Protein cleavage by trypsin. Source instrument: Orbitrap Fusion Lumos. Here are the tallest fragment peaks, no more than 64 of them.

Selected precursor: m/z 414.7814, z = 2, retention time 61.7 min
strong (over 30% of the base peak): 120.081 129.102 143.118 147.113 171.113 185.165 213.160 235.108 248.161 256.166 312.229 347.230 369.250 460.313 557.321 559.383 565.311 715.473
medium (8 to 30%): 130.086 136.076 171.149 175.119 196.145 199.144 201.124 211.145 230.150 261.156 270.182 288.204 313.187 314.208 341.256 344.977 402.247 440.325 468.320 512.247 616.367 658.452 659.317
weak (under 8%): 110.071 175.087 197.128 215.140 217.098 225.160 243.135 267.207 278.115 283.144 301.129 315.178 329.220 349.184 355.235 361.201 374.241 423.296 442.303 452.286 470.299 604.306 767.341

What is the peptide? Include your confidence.
1. LGVVLVTK (prob. 0.99)

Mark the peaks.
715.473,y7
256.166,internal GVV
248.161,y2
369.250,b4
559.383,y5
460.313,y4
347.230,y3
213.160,internal VL
185.165,internal VL-28
143.118,a2
171.113,b2
312.229,internal VVL
129.102,y1-18
147.113,y1
199.144,internal VV
341.256,a4
658.452,y6
270.182,b3
230.150,y2-18
171.149,internal VV-28
201.124,internal VT
314.208,internal LVT
130.086,y1-17
442.303,y4-18
329.220,y3-18

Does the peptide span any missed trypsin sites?
No, none.

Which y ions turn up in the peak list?
y1, y2, y3, y4, y5, y6 and y7.

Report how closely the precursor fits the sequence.
The calculated m/z comes out at 414.7813, for an error of +0.3 ppm.